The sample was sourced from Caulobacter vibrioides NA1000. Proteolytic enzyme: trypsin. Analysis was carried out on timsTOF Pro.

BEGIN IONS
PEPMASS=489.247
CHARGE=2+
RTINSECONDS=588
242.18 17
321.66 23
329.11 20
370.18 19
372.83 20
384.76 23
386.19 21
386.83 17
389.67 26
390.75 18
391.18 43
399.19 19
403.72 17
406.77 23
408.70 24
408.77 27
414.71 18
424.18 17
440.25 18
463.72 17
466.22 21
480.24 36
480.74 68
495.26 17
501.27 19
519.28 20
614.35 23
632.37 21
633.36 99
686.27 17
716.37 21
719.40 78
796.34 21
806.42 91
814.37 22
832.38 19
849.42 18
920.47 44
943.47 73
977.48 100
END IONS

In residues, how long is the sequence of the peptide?
Its length is 9 residues.

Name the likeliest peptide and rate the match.
GNSSLKEDK
Certainty: secure, 99%

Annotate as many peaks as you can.
y3 391.18 | y4 519.28 | y5 632.37 | y6 719.40 | y7 806.42 | y7(2+) 403.72 | y8 920.47 | b7 716.37 | y4-18 501.27 | y5-18 614.35 | b4-17 329.11 | b8-17 814.37 | p-18(2+) 480.24 | p-17(2+) 480.74

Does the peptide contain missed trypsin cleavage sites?
Yes, 1; the enzyme did not cut after K6.

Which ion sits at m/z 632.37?
m/z 632.37 is due to y5, that is, the last 5 residues (LKEDK), charge 1+.

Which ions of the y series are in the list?
y3, y4, y5, y6, y7 and y8.

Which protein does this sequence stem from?
Outer membrane protein assembly factor BamA (bamA, A0A0H3C9L0), residues 119 to 127.